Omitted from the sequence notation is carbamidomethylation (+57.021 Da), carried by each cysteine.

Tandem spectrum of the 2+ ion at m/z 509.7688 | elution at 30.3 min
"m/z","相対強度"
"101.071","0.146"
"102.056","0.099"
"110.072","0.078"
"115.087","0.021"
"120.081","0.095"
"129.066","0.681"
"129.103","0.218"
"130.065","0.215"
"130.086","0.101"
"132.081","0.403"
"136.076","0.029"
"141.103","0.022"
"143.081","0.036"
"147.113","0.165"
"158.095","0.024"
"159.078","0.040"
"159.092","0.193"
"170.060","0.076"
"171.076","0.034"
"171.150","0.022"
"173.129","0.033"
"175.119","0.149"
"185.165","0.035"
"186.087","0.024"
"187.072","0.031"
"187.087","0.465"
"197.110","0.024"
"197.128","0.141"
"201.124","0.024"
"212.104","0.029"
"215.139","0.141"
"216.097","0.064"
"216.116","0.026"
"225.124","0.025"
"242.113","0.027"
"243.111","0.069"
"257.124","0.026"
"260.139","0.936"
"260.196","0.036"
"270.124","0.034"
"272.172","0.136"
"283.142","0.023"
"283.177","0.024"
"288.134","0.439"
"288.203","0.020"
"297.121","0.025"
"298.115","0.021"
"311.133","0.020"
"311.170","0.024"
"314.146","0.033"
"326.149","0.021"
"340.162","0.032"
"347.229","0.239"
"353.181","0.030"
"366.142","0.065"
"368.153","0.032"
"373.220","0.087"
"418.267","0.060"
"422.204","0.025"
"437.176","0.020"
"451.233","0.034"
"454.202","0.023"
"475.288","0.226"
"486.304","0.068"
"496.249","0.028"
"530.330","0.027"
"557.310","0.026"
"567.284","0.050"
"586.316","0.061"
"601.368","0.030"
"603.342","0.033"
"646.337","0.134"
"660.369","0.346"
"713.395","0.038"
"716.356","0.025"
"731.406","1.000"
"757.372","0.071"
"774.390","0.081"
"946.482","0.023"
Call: TWAGQGASLK
Estimated probability: 0.99
Mods: none
Molecular formula: C45H71N13O14
Precursor error: -1.3 ppm
Bonds covered: 8 of 9
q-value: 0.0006
Organism: Homo sapiens
Measured neutral mass: 1017.523 Da
Identified fragments: immonium Q (101.071); internal-AG (129.066); y1-H2O+ (129.103); y1-NH3+ (130.086); y1+ (147.113); internal-AS (159.078); immonium W (159.092); internal-SL-CO (173.129); internal-GQ (186.087); internal-SL (201.124); internal-GAS (216.097); internal-GQG (243.111); internal-AGQ (257.124); a2+ (260.139); y2+ (260.196); b2-H2O+ (270.124); b2+ (288.134); internal-AGQG (314.146); y3+ (347.229); y4+ (418.267); y5+ (475.288); y6-NH3+ (586.316); y6+ (603.342); y7+ (660.369); y8-H2O+ (713.395); y8+ (731.406)

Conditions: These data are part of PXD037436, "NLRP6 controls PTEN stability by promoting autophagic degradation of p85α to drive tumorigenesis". The sample was obtained from Homo sapiens. Sample details: treatment: Flag-p85α plasmid transfection; extract: anti-Flag immunoprecipitation, SDS-PAGE in-gel digest. The digest was prepared with trypsin. These are HCD spectra acquired on Q Exactive.